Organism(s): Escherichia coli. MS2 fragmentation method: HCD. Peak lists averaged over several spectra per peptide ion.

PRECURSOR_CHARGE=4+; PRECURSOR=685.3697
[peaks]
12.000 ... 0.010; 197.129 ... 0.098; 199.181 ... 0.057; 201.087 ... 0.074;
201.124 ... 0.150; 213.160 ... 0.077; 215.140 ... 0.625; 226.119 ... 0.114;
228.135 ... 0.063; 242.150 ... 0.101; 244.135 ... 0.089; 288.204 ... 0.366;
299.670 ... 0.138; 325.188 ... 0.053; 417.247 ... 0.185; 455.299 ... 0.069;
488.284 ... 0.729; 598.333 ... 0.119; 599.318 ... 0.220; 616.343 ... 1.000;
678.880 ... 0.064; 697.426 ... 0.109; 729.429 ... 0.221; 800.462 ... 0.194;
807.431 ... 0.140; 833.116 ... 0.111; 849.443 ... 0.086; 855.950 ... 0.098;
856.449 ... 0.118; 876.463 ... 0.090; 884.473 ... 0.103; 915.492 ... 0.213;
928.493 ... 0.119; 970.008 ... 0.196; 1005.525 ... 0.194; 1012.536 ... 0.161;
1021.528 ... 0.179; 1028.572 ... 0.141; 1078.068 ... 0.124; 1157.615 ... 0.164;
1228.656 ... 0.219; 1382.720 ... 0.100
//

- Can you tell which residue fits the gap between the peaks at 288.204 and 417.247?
  Between the peaks lies a gap of 129.043, matching glutamate (E), for which the residue mass is 129.043.

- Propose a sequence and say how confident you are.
  LEVNKLGEELDAAKAELDALQAEIR (almost certain, 99%)

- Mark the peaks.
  {"y2 +IR": 288.20, "y3 +E": 417.25, "y4 +A": 488.28, "y5 +Q": 616.34, "y6 +L": 729.43, "y7 +A": 800.46, "y8 +D": 915.49, "y9 +L": 1028.57, "y10 +E": 1157.62, "y11 +A": 1228.66, "y12++ +K": 678.88, "y15++ +DAA": 807.43, "y17++ +EL": 928.49, "y19++ +GE": 1021.53, "y20++ +L": 1078.07, "b6": 697.43, "b9 +GEE": 1012.54, "b13": 1382.72, "b16++ +KAE": 855.95, "b18++ +LD": 970.01, "b19++ +A": 1005.53, "y5-H2O": 598.33, "y5-NH3": 599.32, "y5-H2O++": 299.67, "a2": 215.14, "int(AE)": 201.09, "int(LQ)": 242.15, "int(VNKL)": 455.30, "b16++ isotope": 856.45}

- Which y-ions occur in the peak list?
  y2, y3, y4, y5, y6, y7, y8, y9, y10, y11, y12, y15, y17, y19 and y20.

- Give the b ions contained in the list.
  b6, b9, b13, b16, b18 and b19.

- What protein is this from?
  Serine--tRNA ligase (serS, P0A8L1), residues 73 to 97.